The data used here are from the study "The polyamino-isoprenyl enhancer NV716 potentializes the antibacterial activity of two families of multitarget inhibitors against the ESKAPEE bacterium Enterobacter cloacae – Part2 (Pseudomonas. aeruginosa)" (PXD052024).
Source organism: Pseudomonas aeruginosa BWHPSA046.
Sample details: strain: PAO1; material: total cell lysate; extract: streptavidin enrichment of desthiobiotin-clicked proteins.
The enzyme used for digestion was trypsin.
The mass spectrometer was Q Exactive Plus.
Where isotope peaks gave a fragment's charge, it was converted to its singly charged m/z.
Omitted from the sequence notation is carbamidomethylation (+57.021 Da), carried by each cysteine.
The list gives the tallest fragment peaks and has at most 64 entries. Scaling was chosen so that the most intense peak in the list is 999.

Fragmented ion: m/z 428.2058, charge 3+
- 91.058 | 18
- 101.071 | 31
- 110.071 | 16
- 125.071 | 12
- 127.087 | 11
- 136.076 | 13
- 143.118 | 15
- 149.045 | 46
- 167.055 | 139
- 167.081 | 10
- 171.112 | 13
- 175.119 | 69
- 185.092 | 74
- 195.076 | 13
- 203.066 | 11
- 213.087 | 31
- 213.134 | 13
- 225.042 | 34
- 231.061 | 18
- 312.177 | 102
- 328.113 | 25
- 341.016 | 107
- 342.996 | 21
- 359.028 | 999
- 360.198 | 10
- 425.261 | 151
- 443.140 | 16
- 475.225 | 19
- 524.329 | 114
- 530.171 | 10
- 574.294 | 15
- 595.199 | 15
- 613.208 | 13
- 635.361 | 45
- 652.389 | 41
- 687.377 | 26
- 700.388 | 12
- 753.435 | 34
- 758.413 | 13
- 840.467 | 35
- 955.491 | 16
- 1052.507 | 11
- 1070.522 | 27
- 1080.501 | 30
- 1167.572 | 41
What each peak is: 425.261 -> y3+ | 524.329 -> y4+ | 312.177 -> y2+ | 185.092 -> a2+ | 175.119 -> y1+ | 635.361 -> y5-NH3+ | 652.389 -> y5+ | 1167.572 -> y10+ | 840.467 -> y7+ | 753.435 -> y6+ | 101.071 -> imm. Q | 213.087 -> b2+ | 1070.522 -> y9+ | 328.113 -> b3+ | 955.491 -> y8+ | 110.071 -> imm. H | 443.140 -> b4+ | 613.208 -> b6-H2O+ | 195.076 -> b2-H2O+ | 213.134 -> y3++ | 1052.507 -> y9-H2O+ | 530.171 -> b5+
Peptide candidates:
1. DPDDSTQVIHR: 0.99
PTMs: none | Chemical formula: C52H83N17O21 | Explained intensity: 37% | Cleavages seen: 10 of 10 | Order not shown by the fragments: none